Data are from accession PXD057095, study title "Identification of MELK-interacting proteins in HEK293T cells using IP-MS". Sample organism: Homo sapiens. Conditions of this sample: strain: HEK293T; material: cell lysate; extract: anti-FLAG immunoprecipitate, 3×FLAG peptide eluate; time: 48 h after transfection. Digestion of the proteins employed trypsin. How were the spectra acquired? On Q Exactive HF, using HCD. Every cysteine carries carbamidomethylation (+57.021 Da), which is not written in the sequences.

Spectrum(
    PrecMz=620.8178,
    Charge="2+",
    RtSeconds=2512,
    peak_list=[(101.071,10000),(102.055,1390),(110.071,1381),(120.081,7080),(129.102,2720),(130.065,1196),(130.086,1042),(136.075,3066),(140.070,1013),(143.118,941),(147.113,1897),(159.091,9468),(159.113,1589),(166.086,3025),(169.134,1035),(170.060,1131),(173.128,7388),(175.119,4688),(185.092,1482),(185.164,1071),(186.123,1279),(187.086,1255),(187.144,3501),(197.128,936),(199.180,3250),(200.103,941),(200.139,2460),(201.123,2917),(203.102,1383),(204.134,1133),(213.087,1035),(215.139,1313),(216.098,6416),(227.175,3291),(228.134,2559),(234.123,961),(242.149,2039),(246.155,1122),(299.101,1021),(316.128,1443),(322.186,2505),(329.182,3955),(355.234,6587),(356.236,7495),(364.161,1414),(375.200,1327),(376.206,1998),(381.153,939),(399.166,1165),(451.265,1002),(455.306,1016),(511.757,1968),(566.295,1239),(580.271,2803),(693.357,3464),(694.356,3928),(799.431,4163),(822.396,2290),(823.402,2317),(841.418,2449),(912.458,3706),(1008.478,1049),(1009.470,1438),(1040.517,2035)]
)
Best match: SLQAFQDYIR
Certainty: 0.99
PTMs: none
Elemental formula: C56H85N15O17
Precursor error: -3.0 ppm
Organism: Homo sapiens
Observed mass: 1239.621 Da
Order not shown by the fragments: S1-L2, Y8-I9
Labelled peaks: 175.119 is y1 | 451.265 is y3 | 566.295 is y4 | 694.356 is y5 | 841.418 is y6 | 912.458 is y7 | 1040.517 is y8 | 201.123 is b2 | 329.182 is b3 | 823.402 is y6-H2O | 511.757 is y8-H2O 2+ | 173.128 is a2 | 101.071 is imm Q | 120.081 is imm F | 136.075 is imm Y